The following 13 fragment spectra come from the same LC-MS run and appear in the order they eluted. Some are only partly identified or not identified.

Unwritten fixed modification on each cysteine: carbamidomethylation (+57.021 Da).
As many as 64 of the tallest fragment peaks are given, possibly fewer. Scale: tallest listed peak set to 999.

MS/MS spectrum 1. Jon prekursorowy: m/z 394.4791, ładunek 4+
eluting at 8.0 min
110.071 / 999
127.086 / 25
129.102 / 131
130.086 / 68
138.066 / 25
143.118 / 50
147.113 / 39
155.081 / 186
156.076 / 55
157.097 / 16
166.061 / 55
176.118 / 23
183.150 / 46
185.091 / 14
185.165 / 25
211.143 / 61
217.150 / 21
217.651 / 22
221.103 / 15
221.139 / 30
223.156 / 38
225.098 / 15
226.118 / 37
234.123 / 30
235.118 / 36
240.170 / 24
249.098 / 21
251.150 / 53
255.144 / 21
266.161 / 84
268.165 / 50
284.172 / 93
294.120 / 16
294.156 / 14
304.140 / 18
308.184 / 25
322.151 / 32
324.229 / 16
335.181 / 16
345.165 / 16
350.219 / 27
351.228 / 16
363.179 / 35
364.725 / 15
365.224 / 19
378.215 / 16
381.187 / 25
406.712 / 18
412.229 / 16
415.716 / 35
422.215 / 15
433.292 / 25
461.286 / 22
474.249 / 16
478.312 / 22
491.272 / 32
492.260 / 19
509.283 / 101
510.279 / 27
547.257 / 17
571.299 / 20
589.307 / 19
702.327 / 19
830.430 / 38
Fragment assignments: 147.113 (y(1) +K), 284.172 (y(2) +H), 412.229 (y(3) +Q), 509.283 (y(4) +P), 255.144 (y(4)++), 830.430 (y(7) +PSH), 415.716 (y(7)++), 478.312 (b(4)), 129.102 (y(1)-H2O), 130.086 (y(1)-NH3), 266.161 (y(2)-H2O), 491.272 (y(4)-H2O), 492.260 (y(4)-NH3), 406.712 (y(7)-H2O++), 211.143 (b(2)-NH3), 324.229 (b(3)-NH3), 461.286 (b(4)-NH3), 308.184 (b(6)-NH3++), 364.725 (b(7)-NH3++), 127.086 (PG-CO internal), 155.081 (PG internal), 157.097 (PS-CO internal), 185.091 (PS internal), 223.156 (IH-CO internal), 225.098 (SH internal), 226.118 (PQ internal), 235.118 (HP internal), 251.150 (IH internal), 268.165 (PGL internal), 304.140 (PSH-H2O internal), 322.151 (PSH internal), 350.219 (VIH internal), 363.179 (HPQ internal), 589.307 (PGLPSH internal), 110.071 (imm(H))
Best hit: KVIHPGLPSHPQHK
P(correct): 0.90
Monoisotopic mass: 1573.8841 Da
Precursor mass error: +2.0 ppm
Cleavages seen: 6 of 13
Neutral mass: 1573.887 Da
Residues whose order the peaks leave open: K1-H4, P5-L7, P8-H10

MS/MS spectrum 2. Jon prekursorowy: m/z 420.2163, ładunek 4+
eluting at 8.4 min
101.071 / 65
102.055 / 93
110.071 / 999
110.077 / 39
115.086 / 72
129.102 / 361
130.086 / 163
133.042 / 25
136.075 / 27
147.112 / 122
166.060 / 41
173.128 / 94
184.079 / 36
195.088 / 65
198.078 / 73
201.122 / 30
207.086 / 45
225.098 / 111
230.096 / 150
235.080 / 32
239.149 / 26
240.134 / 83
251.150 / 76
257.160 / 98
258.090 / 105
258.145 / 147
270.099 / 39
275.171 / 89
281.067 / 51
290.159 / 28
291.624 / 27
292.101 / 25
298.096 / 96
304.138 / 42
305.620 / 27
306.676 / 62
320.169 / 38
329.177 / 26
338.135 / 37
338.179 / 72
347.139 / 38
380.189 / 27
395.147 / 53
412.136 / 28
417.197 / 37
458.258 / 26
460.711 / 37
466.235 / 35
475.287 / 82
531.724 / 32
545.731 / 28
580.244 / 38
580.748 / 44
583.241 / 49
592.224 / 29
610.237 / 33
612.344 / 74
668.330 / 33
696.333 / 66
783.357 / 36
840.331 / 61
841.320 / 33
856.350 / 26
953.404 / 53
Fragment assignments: 147.112 (y(1) +K), 275.171 (y(2) +Q), 475.287 (y(4) +SI), 612.344 (y(5) +H), 306.676 (y(5)++), 953.404 (b(9)), 129.102 (y(1)-H2O), 130.086 (y(1)-NH3), 257.160 (y(2)-H2O), 258.145 (y(2)-NH3), 458.258 (y(4)-NH3), 320.169 (LHS-H2O internal), 338.179 (LHS internal), 380.189 (ELH internal), 395.147 (PCH internal), 412.136 (CHGG internal), 610.237 (PCHGGT internal), 101.071 (imm(Q)), 102.055 (imm(E)), 110.071 (imm(H)), 133.042 (imm(C(cam)))
Best hit: LPCHGGTTELHSIQK
P(correct): 0.90
Monoisotopic mass: 1676.8304 Da
Precursor mass error: +3.4 ppm
Cleavages seen: 5 of 14
Neutral mass: 1676.836 Da
Residues whose order the peaks leave open: L1-E9, S12-I13

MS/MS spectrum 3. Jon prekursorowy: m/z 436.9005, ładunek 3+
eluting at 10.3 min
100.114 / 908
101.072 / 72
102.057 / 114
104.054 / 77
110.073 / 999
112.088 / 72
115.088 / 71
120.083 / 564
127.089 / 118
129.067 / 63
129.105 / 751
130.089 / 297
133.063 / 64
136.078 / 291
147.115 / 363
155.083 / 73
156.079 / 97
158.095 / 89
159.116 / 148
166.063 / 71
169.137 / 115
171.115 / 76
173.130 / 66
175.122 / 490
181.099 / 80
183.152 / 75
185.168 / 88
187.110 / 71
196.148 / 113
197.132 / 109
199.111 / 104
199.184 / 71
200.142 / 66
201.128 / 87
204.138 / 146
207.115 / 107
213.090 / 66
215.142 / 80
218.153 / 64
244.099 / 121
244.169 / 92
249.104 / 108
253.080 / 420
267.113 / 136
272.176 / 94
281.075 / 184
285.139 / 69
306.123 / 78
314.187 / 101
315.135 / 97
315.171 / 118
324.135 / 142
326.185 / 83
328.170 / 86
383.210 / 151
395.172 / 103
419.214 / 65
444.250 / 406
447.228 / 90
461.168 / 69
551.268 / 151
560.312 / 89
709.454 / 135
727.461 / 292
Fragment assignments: 147.115 (y(1) +K), 204.138 (y(2) +G), 447.228 (y(4) +DQ), 560.312 (y(5) +L), 267.113 (b(2) +EH), 324.135 (b(3) +G), 395.172 (b(4) +A), 551.268 (b(6) +VG), 129.105 (y(1)-H2O), 130.089 (y(1)-NH3), 187.110 (y(2)-NH3), 314.187 (y(3)-H2O), 315.171 (y(3)-NH3), 249.104 (b(2)-H2O), 306.123 (b(3)-H2O), 102.057 (a(1)), 101.072 (imm(Q)), 110.073 (imm(H))
Best hit: EHGAVGPVLDQGK as its M+2 isotope
P(correct): 0.99
Monoisotopic mass: 1305.6677 Da
Cleavages seen: 8 of 12
Neutral mass: 1307.680 Da (M+2 peak)
Residues whose order the peaks leave open: E1-H2, V5-G6, P7-V8, D10-Q11

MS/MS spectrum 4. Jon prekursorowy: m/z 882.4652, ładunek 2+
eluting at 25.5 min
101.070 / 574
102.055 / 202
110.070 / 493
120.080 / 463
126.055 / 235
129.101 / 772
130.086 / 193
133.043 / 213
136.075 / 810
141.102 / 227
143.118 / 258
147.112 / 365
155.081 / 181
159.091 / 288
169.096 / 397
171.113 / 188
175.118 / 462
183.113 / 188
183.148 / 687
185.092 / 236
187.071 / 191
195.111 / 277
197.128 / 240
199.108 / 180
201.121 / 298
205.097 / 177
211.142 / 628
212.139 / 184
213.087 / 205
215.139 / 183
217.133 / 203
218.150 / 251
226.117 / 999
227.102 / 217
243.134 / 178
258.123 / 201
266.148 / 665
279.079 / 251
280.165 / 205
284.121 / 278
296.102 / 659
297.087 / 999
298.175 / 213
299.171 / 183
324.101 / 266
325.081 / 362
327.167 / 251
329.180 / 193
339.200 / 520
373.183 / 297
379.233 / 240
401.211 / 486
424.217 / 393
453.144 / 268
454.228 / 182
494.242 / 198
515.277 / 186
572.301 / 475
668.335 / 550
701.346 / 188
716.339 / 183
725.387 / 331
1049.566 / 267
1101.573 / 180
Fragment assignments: 147.112 (y(1) +K), 218.150 (y(2) +A), 515.277 (y(5) +PAE), 572.301 (y(6) +G), 701.346 (y(7) +E), 1101.573 (y(11)), 187.071 (b(2) +DA), 284.121 (b(3) +P), 129.101 (y(1)-H2O), 130.086 (y(1)-NH3), 201.121 (y(2)-NH3), 329.180 (y(3)-H2O), 401.211 (y(4)-NH3), 102.055 (imm(E))
Best hit: DAPPAPLSVTIEGPAEAK as its M+1 isotope
P(correct): 0.90
Monoisotopic mass: 1761.9149 Da
Cleavages seen: 8 of 17
Neutral mass: 1762.916 Da (M+1 peak)
Residues whose order the peaks leave open: D1-A2, P4-L7, S8-I11, P14-E16

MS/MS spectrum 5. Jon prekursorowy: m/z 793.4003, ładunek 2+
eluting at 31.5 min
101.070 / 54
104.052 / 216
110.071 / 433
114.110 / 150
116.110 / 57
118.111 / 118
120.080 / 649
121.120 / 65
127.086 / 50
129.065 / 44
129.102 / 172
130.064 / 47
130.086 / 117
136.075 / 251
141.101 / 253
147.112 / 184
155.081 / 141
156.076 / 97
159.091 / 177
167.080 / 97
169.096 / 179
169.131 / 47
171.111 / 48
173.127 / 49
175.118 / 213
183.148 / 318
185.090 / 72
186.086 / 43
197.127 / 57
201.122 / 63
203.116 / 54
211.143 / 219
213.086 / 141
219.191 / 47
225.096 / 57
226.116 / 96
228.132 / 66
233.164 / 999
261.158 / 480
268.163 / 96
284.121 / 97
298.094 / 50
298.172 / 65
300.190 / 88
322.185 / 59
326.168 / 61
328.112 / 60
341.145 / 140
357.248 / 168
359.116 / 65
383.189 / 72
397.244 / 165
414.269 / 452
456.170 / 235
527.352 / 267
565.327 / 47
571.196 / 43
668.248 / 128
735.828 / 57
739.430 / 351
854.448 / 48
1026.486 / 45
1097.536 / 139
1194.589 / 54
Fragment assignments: 147.112 (y(1) +K), 357.248 (y(3) +PI), 414.269 (y(4) +G), 527.352 (y(5) +I), 739.430 (y(7) +PD), 1097.536 (y(11)), 1194.589 (y(12) +P), 261.158 (b(2) +LF), 129.102 (y(1)-H2O), 130.086 (y(1)-NH3), 397.244 (y(4)-NH3), 233.164 (a(2)), 101.070 (AG-CO internal), 127.086 (GP-CO internal), 129.065 (AG internal), 141.101 (PA-CO internal), 155.081 (GP internal), 169.096 (PA internal), 171.111 (IG internal), 183.148 (PI-CO internal), 185.090 (DP-CO internal), 211.143 (PI internal), 213.086 (DP internal), 226.116 (PAG internal), 268.163 (IGP internal), 326.168 (PDI internal), 328.112 (DDP internal), 341.145 (PAGD internal), 359.116 (AGDD internal), 383.189 (PDIG internal), 456.170 (PAGDD internal), 104.052 (imm(M)), 120.080 (imm(F))
Best hit: LFMPAGDDPDIGPIK
P(correct): 0.99
Monoisotopic mass: 1584.7858 Da
Precursor mass error: +0.2 ppm
Cleavages seen: 8 of 14
Neutral mass: 1584.786 Da
Residues whose order the peaks leave open: L1-F2, A5-D8, P9-D10, P13-I14

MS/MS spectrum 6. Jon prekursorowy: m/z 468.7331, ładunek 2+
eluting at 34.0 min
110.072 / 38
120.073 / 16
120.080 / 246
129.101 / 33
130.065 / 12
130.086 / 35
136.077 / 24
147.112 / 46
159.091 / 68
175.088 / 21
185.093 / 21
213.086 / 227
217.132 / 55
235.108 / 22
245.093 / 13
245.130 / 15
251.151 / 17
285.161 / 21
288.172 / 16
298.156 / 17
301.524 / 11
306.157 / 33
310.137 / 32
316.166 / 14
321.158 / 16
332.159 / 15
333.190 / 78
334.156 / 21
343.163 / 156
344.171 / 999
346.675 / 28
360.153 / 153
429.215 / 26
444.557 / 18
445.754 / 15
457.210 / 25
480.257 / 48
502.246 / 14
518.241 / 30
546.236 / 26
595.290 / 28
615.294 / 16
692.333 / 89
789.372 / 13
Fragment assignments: 147.112 (y(1) +K), 333.190 (y(2) +W), 480.257 (y(3) +F), 595.290 (y(4) +D), 692.333 (y(5) +P), 346.675 (y(5)++), 245.130 (b(2) +FP), 457.210 (b(4) +PD), 129.101 (y(1)-H2O), 130.086 (y(1)-NH3), 316.166 (y(2)-NH3), 217.132 (a(2)), 429.215 (a(4)), 310.137 (PPD internal), 360.153 (PDF internal), 546.236 (PDFW internal), 120.080 (imm(F)), 159.091 (imm(W))
Best hit: FPPDFWK
P(correct): 0.98
Monoisotopic mass: 935.4541 Da
Precursor mass error: -2.7 ppm
Cleavages seen: 5 of 6
Neutral mass: 935.452 Da
Residues whose order the peaks leave open: F1-P2

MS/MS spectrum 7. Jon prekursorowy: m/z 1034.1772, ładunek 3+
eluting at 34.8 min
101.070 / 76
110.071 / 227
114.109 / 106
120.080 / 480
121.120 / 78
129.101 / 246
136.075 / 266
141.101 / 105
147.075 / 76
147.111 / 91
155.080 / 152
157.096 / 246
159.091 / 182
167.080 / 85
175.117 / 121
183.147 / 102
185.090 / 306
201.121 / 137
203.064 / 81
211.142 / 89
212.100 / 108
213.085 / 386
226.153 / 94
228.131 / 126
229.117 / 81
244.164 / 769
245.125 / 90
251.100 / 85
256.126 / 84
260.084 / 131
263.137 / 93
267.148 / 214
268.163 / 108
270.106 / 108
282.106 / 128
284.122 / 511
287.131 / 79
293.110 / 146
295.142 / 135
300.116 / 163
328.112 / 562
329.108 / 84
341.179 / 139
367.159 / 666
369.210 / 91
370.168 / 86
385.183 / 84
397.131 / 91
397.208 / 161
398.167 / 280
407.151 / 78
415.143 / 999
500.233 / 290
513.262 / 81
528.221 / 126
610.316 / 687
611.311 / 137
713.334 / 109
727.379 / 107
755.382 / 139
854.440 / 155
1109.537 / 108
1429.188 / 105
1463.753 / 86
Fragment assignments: 147.111 (y(1) +K), 244.164 (y(2) +P), 513.262 (y(5) +GPD), 610.316 (y(6) +P), 1463.753 (y(13)), 185.090 (b(2) +SP), 300.116 (b(3) +D), 415.143 (b(4) +D), 528.221 (b(5) +I), 129.101 (y(1)-H2O), 226.153 (y(2)-H2O), 341.179 (y(3)-H2O), 167.080 (b(2)-H2O), 282.106 (b(3)-H2O), 397.131 (b(4)-H2O), 157.096 (a(2)), 500.233 (a(5)), 270.106 (GPD internal), 284.122 (PAD internal), 328.112 (PDD internal), 367.159 (PGPD internal), 755.382 (PPFINW internal), 120.080 (imm(F)), 159.091 (imm(W))
Best hit: SPDDIPADIPDKKEDPPFINWVPGPDPK as its M+1 isotope
P(correct): 0.80
Competing matches: SPDDIPADIPDKKEDPPFIN(+0.98)WVPGPDPK (0.05)
Deamidation and a 13C precursor both add about 1 Da.
Neutral mass: 3099.510 Da (M+1 peak)

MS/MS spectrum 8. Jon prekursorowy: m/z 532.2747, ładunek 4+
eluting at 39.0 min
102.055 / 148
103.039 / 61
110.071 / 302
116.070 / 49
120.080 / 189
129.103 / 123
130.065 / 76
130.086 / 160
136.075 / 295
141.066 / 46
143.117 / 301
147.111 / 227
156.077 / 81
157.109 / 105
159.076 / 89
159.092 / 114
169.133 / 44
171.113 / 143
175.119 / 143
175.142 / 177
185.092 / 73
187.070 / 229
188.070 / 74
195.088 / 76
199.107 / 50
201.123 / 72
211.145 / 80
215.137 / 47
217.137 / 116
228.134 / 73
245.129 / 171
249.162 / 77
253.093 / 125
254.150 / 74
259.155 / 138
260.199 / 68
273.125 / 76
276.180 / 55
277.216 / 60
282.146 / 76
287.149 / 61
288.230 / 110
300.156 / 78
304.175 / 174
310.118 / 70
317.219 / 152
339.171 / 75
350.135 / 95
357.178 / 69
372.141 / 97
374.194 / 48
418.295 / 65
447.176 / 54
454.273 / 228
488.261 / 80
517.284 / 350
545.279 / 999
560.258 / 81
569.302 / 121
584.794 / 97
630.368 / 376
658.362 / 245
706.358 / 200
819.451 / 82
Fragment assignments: 147.111 (y(1) +K), 260.199 (y(2) +L), 317.219 (y(3) +G), 454.273 (y(4) +H), 569.302 (y(5) +D), 706.358 (y(6) +H), 819.451 (y(7) +I), 584.794 (y(10)++ +GEY), 304.175 (b(2) +RF), 488.261 (b(4) +PS), 545.279 (b(5) +G), 658.362 (b(6) +I), 129.103 (y(1)-H2O), 130.086 (y(1)-NH3), 287.149 (b(2)-NH3), 276.180 (a(2)), 517.284 (a(5)), 630.368 (a(6)), 143.117 (GI-CO internal), 159.076 (EG-CO internal), 171.113 (GI internal), 185.092 (PS internal), 187.070 (EG internal), 195.088 (HG internal), 228.134 (GLG internal), 245.129 (FP internal), 253.093 (HD internal), 300.156 (GIE internal), 350.135 (GEY internal), 357.178 (GIEG internal), 102.055 (imm(E)), 110.071 (imm(H)), 120.080 (imm(F)), 136.075 (imm(Y))
Best hit: RFPSGIEGLGEYIHDHGLK as its M+1 isotope
P(correct): 0.99
Monoisotopic mass: 2124.0752 Da
Cleavages seen: 12 of 18
Neutral mass: 2125.070 Da (M+1 peak)
Residues whose order the peaks leave open: R1-F2, P3-S4, E7-L9, G10-Y12

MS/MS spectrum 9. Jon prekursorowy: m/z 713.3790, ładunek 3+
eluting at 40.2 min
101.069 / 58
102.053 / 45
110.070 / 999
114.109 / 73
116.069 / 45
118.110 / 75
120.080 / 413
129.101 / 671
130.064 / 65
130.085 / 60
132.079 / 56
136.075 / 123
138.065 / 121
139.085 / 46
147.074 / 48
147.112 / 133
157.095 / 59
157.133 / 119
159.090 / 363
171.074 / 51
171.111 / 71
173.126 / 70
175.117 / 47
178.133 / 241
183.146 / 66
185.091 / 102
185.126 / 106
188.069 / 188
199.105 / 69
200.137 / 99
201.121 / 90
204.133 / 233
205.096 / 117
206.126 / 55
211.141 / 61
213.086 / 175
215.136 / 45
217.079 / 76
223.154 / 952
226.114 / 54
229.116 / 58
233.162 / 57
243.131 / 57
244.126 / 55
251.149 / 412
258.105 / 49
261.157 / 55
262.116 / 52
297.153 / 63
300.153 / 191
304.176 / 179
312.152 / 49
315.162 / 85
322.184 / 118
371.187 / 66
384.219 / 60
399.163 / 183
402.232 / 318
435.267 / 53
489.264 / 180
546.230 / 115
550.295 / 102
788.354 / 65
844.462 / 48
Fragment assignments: 147.112 (y(1) +K), 204.133 (y(2) +G), 402.232 (y(4) +PT), 489.264 (y(5) +S), 844.462 (y(8) +LEI), 251.149 (b(2) +HI), 322.184 (b(3) +A), 435.267 (b(4) +L), 550.295 (b(5) +D), 129.101 (y(1)-H2O), 130.085 (y(1)-NH3), 384.219 (y(4)-H2O), 304.176 (b(3)-H2O), 223.154 (a(2)), 157.095 (SP-CO internal), 157.133 (IA-CO internal), 171.111 (PT-CO internal), 173.126 (IS-CO internal), 185.091 (SP internal), 185.126 (IA internal), 199.105 (PT internal), 200.137 (AK internal), 201.121 (IS internal), 213.086 (PD internal), 215.136 (LE-CO internal), 229.116 (LD internal), 233.162 (FL-CO internal), 243.131 (LE internal), 261.157 (FL internal), 300.153 (ALD internal), 315.162 (DAK internal), 371.187 (ALDA internal), 399.163 (PDW internal), 546.230 (PDWF internal), 788.354 (PDWFLE internal), 102.053 (imm(E)), 110.070 (imm(H)), 120.080 (imm(F)), 159.090 (imm(W))
Best hit: HIALDAKPDWFLEISPTGK
P(correct): 0.99
Monoisotopic mass: 2137.1208 Da
Precursor mass error: -2.6 ppm
Cleavages seen: 9 of 18
Neutral mass: 2137.115 Da
Residues whose order the peaks leave open: H1-I2, A6-F11, L12-I14, P16-T17

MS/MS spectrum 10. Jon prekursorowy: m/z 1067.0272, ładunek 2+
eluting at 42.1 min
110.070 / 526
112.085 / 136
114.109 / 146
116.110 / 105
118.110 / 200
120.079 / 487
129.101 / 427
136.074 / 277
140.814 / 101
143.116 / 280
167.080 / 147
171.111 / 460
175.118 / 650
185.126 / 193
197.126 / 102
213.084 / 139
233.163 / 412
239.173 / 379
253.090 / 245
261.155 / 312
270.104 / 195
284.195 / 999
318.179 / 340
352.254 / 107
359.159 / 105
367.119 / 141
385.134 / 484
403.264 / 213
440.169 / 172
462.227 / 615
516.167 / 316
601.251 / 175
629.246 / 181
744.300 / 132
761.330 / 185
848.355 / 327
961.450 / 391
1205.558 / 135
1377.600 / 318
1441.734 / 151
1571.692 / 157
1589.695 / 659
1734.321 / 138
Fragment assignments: 175.118 (y(1) +R), 462.227 (y(4) +TAD), 761.330 (y(7) +PSD), 961.450 (y(9) +IS), 1589.695 (y(15)), 171.111 (b(2) +GI), 284.195 (b(3) +I), 1571.692 (y(15)-H2O), 143.116 (a(2)), 270.104 (PDG internal), 385.134 (PDGD internal), 516.167 (PDGDM internal), 112.085 (imm(R-NH3)), 120.079 (imm(F))
Best hit: GIIFLPDGDMIISPSDTADR
P(correct): 0.90
Monoisotopic mass: 2132.0460 Da
Precursor mass error: -2.9 ppm
Cleavages seen: 7 of 19
Neutral mass: 2132.040 Da
Residues whose order the peaks leave open: G1-I2, F4-L5, P6-I11, I12-S13, P14-D16, T17-D19

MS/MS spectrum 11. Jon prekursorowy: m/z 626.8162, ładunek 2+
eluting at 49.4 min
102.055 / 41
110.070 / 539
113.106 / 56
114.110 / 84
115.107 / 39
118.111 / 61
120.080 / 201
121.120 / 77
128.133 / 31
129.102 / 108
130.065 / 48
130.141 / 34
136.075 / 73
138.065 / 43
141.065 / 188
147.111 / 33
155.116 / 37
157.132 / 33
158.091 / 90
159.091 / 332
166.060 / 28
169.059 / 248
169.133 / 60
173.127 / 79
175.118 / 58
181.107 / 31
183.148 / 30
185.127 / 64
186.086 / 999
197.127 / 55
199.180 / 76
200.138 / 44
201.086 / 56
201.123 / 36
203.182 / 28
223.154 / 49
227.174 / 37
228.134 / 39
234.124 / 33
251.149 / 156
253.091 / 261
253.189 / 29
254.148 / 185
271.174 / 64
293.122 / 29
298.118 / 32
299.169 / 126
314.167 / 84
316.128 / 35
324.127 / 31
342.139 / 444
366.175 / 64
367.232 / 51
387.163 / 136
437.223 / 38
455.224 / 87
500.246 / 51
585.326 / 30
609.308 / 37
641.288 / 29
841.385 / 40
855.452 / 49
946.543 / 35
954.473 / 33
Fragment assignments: 342.139 (y(3) +HDA), 455.224 (y(4) +L), 841.385 (y(7) +AEW), 954.473 (y(8) +L), 186.086 (b(2) +AN), 299.169 (b(3) +L), 324.127 (y(3)-H2O), 169.059 (b(2)-NH3), 158.091 (a(2)), 271.174 (a(3)), 157.132 (LA-CO internal), 185.127 (LA internal), 199.180 (LL-CO internal), 200.138 (NL-CO internal), 201.086 (AE internal), 223.154 (LH-CO internal), 227.174 (LL internal), 228.134 (NL internal), 251.149 (LH internal), 253.091 (HD internal), 298.118 (EW-H2O internal), 316.128 (EW internal), 366.175 (LHD internal), 387.163 (AEW internal), 500.246 (LAEW internal), 102.055 (imm(E)), 110.070 (imm(H)), 159.091 (imm(W))
Best hit: ANLLAEWLHDA
P(correct): 0.95
Monoisotopic mass: 1251.6248 Da
Precursor mass error: -5.5 ppm
Cleavages seen: 5 of 10
Neutral mass: 1251.618 Da
Residues whose order the peaks leave open: A1-N2, A5-W7, H9-A11

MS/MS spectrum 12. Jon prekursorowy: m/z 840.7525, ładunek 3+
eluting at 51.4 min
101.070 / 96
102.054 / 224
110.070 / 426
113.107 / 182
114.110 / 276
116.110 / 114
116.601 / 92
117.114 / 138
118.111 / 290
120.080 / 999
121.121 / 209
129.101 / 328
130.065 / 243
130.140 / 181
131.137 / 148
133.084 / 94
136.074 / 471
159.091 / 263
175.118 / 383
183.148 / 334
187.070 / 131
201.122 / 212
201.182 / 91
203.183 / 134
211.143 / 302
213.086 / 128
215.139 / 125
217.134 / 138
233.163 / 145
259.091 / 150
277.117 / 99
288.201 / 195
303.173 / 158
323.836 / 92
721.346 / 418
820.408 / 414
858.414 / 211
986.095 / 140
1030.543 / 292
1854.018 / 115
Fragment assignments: 175.118 (y(1) +R), 303.173 (y(2) +Q), 721.346 (y(6)), 820.408 (y(7) +V), 1030.543 (y(9) +PL), 858.414 (b(8)), 101.070 (imm(Q)), 102.054 (imm(E)), 120.080 (imm(F))
Best hit: SKDEVDALFEELNPLVSTTEQR
P(correct): 0.90
Monoisotopic mass: 2519.2391 Da
Precursor mass error: -1.4 ppm
Cleavages seen: 6 of 21
Neutral mass: 2519.236 Da
Residues whose order the peaks leave open: S1-L8, F9-N13, P14-L15, S17-E20

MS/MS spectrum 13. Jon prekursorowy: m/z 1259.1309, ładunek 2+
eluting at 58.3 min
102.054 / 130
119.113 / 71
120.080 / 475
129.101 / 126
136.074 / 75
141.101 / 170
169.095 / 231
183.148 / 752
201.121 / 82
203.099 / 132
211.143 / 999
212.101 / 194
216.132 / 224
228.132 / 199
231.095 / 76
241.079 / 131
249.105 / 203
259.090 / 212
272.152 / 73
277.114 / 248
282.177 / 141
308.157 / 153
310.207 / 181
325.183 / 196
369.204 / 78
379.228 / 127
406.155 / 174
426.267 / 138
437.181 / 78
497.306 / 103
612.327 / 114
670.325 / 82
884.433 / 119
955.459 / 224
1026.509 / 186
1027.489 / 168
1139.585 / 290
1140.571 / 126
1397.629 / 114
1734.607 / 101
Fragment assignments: 249.105 (y(2) +TE), 437.181 (y(4) +ST), 169.095 (b(2) +AP), 282.177 (b(3) +L), 369.204 (b(4) +S), 497.306 (b(5) +K), 612.327 (b(6) +D), 955.459 (b(9) +EVD), 1026.509 (b(10) +A), 1139.585 (b(11) +L), 231.095 (y(2)-H2O), 141.101 (a(2)), 310.207 (PLV internal), 325.183 (LNP internal), 406.155 (FEE internal), 426.267 (PLSK internal), 102.054 (imm(E)), 120.080 (imm(F))
Best hit: APLSKDEVDALFEELNPLVSTTE
P(correct): 0.90
Monoisotopic mass: 2516.2534 Da
Precursor mass error: -2.4 ppm
Cleavages seen: 10 of 22
Neutral mass: 2516.247 Da
Residues whose order the peaks leave open: A1-P2, E7-D9, F12-V19, S20-T21, T22-E23

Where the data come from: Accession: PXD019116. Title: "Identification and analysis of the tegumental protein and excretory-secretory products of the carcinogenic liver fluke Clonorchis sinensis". Species in the dataset: Rattus norvegicus and Clonorchis sinensis. Proteome characterisation of adult Clonorchis sinensis liver flukes, a carcinogenic parasite, to find excretory-secretory products, tegument proteins and outer surface proteins. Three fractions were each analysed once: 6-h culture supernatant, sequentially extracted tegument, and surface-biotinylated proteins purified by streptavidin. The sample: time: adult stage. The enzyme used for digestion was trypsin. MS/MS acquired on LTQ Orbitrap Elite.